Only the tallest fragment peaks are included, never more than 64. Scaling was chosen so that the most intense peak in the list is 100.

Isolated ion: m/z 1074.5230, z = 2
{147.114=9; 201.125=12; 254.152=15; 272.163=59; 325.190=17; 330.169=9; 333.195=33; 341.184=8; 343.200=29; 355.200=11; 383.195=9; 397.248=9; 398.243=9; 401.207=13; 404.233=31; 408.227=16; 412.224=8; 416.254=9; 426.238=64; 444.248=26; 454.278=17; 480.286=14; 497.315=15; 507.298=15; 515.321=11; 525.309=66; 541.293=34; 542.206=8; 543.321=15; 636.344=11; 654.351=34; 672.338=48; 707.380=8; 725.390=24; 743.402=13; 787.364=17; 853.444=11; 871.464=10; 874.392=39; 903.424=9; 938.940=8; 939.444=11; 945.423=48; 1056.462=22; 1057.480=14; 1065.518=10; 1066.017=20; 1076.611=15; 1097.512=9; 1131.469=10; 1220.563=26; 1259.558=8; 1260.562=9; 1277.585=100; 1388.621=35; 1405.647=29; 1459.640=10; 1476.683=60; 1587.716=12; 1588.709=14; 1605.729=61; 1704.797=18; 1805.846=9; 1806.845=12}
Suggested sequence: TGLATVEAQGFQASDMHAWK, probability 99%
PTMs: none
Monoisotopic mass: 2147.0106 Da
Cleavages seen: 15 of 19
Measured neutral mass: 2147.031 Da
Order not fixed by the main ion series: T1-L3, E7-A8, F11-Q12
Peaks accounted for:
mz,ion
147.114,y1+
201.125,int(TV)
254.152,b3-H2O+
272.163,b3+
325.190,b4-H2O+
330.169,int(TVE)
333.195,y2+
343.200,b4+
401.207,int(ATVE)
404.233,y3+
416.254,a5+
426.238,b5-H2O+
444.248,b5+
515.321,a6+
525.309,b6-H2O+
541.293,y4+
543.321,b6+
654.351,b7-H2O+
672.338,y5+
725.390,b8-H2O+
743.402,b8+
787.364,y6+
853.444,b9-H2O+
871.464,b9+
874.392,y7+
903.424,y16++
938.940,y17++
939.444,y17++ 13C
945.423,y8+
1056.462,y9-NH3+
1065.518,precursor-H2O++
1066.017,precursor-NH3++
1220.563,y10+
1259.558,y11-H2O+
1260.562,y11-NH3+
1277.585,y11+
1388.621,y12-NH3+
1405.647,y12+
1459.640,y13-NH3+
1587.716,y14-H2O+
1588.709,y14-NH3+
1605.729,y14+
1704.797,y15+
1805.846,y16+
1806.845,y16+ 13C

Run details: Taxonomy: Homo sapiens. Enzymatic digestion was performed using trypsin. Dissociation method: HCD.